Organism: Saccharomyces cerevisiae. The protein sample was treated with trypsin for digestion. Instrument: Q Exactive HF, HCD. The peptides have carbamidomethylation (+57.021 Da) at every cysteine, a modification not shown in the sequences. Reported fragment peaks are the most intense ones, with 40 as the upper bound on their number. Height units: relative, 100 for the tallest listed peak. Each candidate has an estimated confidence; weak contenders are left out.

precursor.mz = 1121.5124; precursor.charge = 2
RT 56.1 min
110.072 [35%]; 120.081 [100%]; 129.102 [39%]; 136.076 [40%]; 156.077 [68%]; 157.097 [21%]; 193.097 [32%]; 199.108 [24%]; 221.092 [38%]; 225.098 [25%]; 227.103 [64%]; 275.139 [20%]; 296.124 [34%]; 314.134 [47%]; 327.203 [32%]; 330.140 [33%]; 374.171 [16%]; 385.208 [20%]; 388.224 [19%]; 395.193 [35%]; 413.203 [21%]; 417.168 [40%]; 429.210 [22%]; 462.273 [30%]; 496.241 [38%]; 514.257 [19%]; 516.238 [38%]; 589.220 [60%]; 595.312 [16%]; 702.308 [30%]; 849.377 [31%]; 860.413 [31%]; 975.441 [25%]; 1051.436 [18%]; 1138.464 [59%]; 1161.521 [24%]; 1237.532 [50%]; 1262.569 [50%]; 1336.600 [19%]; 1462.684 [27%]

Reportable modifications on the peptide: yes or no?
No, none.

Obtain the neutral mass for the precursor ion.
Subtract 1.00728 from the m/z and multiply the result by 2: 2241.010 Da.

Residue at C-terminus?
Serine, symbol S.

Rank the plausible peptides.
GVLGYTEDAVVSSDFLGDSHSS (confidence 0.99)

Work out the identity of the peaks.
- F immonium, 120.081
- y(6), 589.220
- y(11), 1138.464
- y(12), 1237.532
- Y immonium, 136.076
- y(4), 417.168
- a(2), 129.102
- internal-GY, 221.092
- H immonium, 110.072
- y(3), 330.140
- internal-GY-CO, 193.097
- b(4), 327.203
- y(8), 849.377
- y(7), 702.308
- internal-SH, 225.098
- b(2), 157.097
- internal-DAVV, 385.208
- y(13), 1336.600
- y(10), 1051.436

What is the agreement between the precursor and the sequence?
Taking 1121.5109 as the calculated m/z, the error equals +1.3 ppm.

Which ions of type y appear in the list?
y3, y4, y6, y7, y8, y10, y11, y12 and y13.